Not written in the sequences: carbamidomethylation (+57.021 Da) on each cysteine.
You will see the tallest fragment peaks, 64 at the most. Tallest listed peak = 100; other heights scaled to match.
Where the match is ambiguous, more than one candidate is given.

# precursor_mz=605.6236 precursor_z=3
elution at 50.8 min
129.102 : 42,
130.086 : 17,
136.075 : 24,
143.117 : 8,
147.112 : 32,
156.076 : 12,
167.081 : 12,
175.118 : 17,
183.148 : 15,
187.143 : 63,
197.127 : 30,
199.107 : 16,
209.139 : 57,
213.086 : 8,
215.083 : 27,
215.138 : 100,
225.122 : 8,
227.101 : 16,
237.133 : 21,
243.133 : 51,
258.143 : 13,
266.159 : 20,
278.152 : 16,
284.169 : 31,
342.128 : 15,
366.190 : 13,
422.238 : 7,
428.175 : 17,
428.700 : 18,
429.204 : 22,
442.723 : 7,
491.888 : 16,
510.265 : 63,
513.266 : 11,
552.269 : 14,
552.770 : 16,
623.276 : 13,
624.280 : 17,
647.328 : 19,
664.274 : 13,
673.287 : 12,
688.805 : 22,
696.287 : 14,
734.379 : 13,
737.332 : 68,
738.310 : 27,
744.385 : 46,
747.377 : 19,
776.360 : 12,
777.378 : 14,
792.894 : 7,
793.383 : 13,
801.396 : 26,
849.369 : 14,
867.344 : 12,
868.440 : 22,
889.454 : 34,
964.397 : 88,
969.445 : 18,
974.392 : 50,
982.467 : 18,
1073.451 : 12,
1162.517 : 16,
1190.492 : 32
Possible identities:
* ELVPEDYSTRDPEHK: 0.99
Mods: none
Precursor error: +0.4 ppm
Bonds covered: 7 of 14
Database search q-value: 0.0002
What each peak is:
129.102 → y_1-18
130.086 → y_1-17
136.075 → Imm-Y
147.112 → y_1
215.138 → a_2
225.122 → b_2-18
243.133 → b_2
266.159 → y_2-18
284.169 → y_2
342.128 → int. PED
491.888 → y_12^3
510.265 → y_4
624.280 → y_10^2
688.805 → y_11^2
737.332 → y_12^2

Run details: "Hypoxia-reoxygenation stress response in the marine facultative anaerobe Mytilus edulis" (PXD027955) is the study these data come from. In terms of species, the sample is from Mytilus edulis. Conditions of this sample: material: digestive gland mitochondria; extract: phosphoprotein enrichment; treatment: hypoxia-reoxygenation (10 min anoxia, 15 min reoxygenation). Protein digestion was performed with trypsin. Instrument of acquisition: Q Exactive.